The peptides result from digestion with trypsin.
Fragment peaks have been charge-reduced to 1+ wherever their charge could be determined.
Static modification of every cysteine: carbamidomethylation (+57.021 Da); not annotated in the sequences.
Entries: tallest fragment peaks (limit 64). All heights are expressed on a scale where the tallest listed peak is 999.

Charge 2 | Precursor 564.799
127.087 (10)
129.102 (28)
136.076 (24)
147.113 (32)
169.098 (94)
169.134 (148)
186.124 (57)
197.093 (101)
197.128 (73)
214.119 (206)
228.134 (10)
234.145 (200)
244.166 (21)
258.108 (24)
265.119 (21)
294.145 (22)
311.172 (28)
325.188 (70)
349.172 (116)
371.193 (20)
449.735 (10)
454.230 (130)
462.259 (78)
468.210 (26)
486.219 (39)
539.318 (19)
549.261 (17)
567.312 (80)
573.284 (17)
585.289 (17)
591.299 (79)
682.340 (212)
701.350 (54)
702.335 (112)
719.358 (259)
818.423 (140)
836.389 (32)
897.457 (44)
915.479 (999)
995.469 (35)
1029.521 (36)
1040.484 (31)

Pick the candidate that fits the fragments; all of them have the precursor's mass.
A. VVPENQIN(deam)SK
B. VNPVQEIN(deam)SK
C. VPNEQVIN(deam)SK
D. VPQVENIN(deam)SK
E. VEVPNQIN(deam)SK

Candidate B. A count of matched b and y ions gives 5 for A, 11 for B, 8 for C, 7 for D and 5 for E.

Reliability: 0.99
Peak identities:
m/z 129.102: y1-H2O
m/z 147.113: y1
m/z 169.134: internal PV-CO
m/z 186.124: a2
m/z 197.093: b2-NH3
m/z 197.128: internal PV
m/z 214.119: b2
m/z 228.134: internal VQ
m/z 234.145: y2
m/z 258.108: internal QE
m/z 294.145: b3-NH3
m/z 311.172: b3
m/z 325.188: internal PVQ
m/z 349.172: y3
m/z 371.193: internal QEI
m/z 449.735: y8-NH3 2+
m/z 454.230: internal PVQE
m/z 462.259: y4
m/z 486.219: internal QEIN(deam)
m/z 567.312: internal PVQEI
m/z 573.284: y5-H2O
m/z 591.299: y5
m/z 682.340: internal PVQEIN(deam)
m/z 701.350: y6-H2O
m/z 702.335: y6-NH3
m/z 719.358: y6
m/z 818.423: y7
m/z 915.479: y8
m/z 1029.521: y9